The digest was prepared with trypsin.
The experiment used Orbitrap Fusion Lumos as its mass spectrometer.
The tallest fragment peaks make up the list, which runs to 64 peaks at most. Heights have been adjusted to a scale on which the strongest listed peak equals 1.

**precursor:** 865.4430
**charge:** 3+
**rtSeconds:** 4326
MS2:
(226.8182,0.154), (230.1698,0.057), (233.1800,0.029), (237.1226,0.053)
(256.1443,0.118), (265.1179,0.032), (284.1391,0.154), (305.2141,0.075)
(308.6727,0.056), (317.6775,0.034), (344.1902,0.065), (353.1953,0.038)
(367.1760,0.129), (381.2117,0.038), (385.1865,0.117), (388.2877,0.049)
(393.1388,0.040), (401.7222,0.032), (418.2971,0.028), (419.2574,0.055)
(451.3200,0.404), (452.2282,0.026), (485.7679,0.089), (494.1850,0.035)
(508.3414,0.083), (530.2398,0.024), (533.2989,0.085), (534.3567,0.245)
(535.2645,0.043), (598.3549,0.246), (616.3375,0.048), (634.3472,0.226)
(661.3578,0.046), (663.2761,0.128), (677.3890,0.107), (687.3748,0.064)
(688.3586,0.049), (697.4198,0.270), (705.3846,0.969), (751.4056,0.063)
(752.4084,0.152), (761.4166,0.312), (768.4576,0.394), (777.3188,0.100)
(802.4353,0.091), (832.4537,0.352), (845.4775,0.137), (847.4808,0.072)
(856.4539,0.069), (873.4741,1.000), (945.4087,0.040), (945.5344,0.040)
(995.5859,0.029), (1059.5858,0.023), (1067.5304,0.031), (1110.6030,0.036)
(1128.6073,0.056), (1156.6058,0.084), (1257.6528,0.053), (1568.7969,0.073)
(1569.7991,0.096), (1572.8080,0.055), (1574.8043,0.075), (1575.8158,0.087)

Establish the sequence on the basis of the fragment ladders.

For the precursor at m/z 865.4430 in charge state 3+, the neutral mass is 2593.307 Da.

y ions: C-terminus first, starting mass water plus a proton (19.018):
y1 451.3200: +432.3022 = K(+304.21)
y2 598.3549: +147.0349 = M(+15.99)
y3 761.4166: +163.0617 = Y
y4 832.4537: +71.0371 = A
y5 945.5344: +113.0807 = L/I
y6 1059.5858: +114.0514 = N
MH+ minus the last y ion: 1534.73 = a gap (residues unknown)

b fragments, read from the N-terminus, starting with one proton (1.007):
b1 419.2574: +418.2501 = N with the terminal +304.21
b2 533.2989: +114.0415 = N
b3 634.3472: +101.0483 = T
b4 705.3846: +71.0374 = A
b5 802.4353: +97.0507 = P
b6 873.4741: +71.0388 = A
b8 1156.6058: +283.1317 = possibly P + W (order not shown)
b9 1257.6528: +101.0470 = T

Given the precursor mass, the b ion at 1257.6528 and the y ion at 1059.5858 break bonds that are 278.08 apart: possibly D + Y, or M + M(+15.99) (order not shown)

These steps get as far as (tmtpro)-NNTAPA{283.1317}T{278.08}NLAYM(ox)K(tmtpro), leaving the gaps open. Any L could be I.

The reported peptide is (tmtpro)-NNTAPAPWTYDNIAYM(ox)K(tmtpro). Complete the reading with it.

283.1317: PW, 283.132 by calculation
278.08: YD, 278.090 by calculation
Peptide mass: 2593.313 Da (calculated).

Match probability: 99%
Labelled peaks: 451.3200 (y1) | 598.3549 (y2) | 761.4166 (y3) | 381.2117 (y3(2+)) | 832.4537 (y4) | 945.5344 (y5) | 1059.5858 (y6) | 419.2574 (b1) | 533.2989 (b2) | 634.3472 (b3) | 705.3846 (b4) | 802.4353 (b5) | 873.4741 (b6) | 1156.6058 (b8) | 1257.6528 (b9) | 534.3567 (y2-64) | 697.4198 (y3-64) | 768.4576 (y4-64) | 995.5859 (y6-64) | 1110.6030 (y7-64) | 616.3375 (b3-18) | 687.3748 (b4-18) | 688.3586 (b4-17) | 856.4539 (b6-17) | 677.3890 (a4) | 845.4775 (a6) | 1128.6073 (a8) | 237.1226 (TY-28 internal) | 256.1443 (PW-28 internal) | 265.1179 (TY internal) | 284.1391 (PW internal) | 367.1760 (PWT-18 internal) | 385.1865 (PWT internal) | 393.1388 (YDN internal) | 452.2282 (PAPW internal) | 494.1850 (TYDN internal) | 663.2761 (PWTYD internal) | 777.3188 (PWTYDN internal) | 305.2141 (tag ion)